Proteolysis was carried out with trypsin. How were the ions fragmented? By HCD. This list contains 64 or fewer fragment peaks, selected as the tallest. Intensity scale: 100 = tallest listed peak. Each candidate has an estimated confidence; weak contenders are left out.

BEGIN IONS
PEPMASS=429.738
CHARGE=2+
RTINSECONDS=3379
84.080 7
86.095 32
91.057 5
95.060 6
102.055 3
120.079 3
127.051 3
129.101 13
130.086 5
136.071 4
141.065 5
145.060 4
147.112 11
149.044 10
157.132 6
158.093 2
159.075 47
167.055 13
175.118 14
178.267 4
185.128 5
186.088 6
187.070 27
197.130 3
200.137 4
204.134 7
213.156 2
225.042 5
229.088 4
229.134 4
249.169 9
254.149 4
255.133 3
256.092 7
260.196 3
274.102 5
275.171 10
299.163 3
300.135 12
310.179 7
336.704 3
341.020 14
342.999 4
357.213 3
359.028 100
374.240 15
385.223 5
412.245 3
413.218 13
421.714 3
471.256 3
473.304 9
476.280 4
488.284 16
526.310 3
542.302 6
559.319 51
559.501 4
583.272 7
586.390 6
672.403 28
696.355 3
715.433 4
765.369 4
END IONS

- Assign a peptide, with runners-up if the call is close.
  {"DALANNIK": 0.99}

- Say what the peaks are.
  y1+ = 147.112; y2+ = 260.196; y3+ = 374.240; y4+ = 488.284; y5+ = 559.319; y6+ = 672.403; y6++ = 336.704; b2+ = 187.070; y1-H2O+ = 129.101; y1-NH3+ = 130.086; y3-NH3+ = 357.213; y4-NH3+ = 471.256; a2+ = 159.075; imm(K-NH3) = 84.080; imm(L/I) = 86.095
Looks chimeric with: GSELVVAGK (2+), giving b2+ = 145.060; y2+ = 204.134; b3+ = 274.102; y3+ = 275.171; y5+ = 473.304; y6+ = 586.390; y7+ = 715.433